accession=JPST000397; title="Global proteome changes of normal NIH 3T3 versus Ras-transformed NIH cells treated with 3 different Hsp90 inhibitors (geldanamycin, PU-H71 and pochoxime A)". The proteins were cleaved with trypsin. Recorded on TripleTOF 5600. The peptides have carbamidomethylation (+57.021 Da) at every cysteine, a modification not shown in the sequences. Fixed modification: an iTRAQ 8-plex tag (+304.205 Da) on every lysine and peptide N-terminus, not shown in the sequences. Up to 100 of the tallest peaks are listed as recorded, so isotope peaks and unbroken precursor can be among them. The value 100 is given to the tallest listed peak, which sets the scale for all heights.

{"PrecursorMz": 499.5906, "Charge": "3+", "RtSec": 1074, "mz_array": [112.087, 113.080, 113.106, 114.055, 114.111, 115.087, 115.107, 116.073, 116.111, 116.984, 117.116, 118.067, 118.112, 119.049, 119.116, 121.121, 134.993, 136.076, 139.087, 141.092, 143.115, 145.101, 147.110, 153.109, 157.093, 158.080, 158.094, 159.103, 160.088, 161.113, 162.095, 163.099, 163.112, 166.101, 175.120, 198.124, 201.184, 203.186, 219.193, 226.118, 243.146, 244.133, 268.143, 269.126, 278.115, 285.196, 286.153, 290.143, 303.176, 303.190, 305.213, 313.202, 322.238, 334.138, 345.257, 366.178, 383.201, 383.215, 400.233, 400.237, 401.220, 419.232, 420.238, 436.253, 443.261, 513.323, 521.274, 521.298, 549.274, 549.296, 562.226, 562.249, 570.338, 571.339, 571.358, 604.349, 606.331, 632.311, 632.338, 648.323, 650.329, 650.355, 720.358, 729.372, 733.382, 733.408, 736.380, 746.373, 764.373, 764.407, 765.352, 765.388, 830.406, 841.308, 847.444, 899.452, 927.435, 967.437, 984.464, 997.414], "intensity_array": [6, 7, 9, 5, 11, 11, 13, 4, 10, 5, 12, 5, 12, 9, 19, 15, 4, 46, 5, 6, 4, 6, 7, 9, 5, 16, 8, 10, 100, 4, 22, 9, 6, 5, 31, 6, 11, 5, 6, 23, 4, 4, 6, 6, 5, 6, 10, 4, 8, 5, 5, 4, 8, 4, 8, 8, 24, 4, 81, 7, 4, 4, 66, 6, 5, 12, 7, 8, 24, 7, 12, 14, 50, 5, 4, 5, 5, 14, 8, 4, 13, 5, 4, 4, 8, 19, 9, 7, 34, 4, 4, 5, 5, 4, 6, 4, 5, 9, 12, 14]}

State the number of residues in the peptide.
Length: 10 residues.

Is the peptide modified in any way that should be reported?
Modifications to report: none.

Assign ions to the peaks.
y1+: 175.12
y2+: 303.18
y3+: 400.23
y4+: 513.32
y5+: 570.34
y6+: 733.41
y7+: 847.44
b1+: 420.24
b2+: 549.27
b3+: 650.33
b4+: 764.37
b5+: 927.44
b6+: 984.46
y1-NH3+: 158.09
y2-NH3+: 286.15
y3-NH3+: 383.20
y7-NH3+: 830.41
b3-H2O+: 632.31
b4-H2O+: 746.37
b6-NH3+: 967.44
a2+: 521.30
a4+: 736.38
int PQ-CO: 198.12
int PQ: 226.12
int NY: 278.12
immonium R-NH3: 112.09
immonium Y: 136.08
intact tag: 305.21
reporter: 113.11
reporter: 114.11
reporter: 115.11
reporter: 116.11
reporter: 117.12
reporter: 118.11
reporter: 119.12
reporter: 121.12
y5+ iso1: 571.34

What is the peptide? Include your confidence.
DETNYGIPQR
Reliability: very strong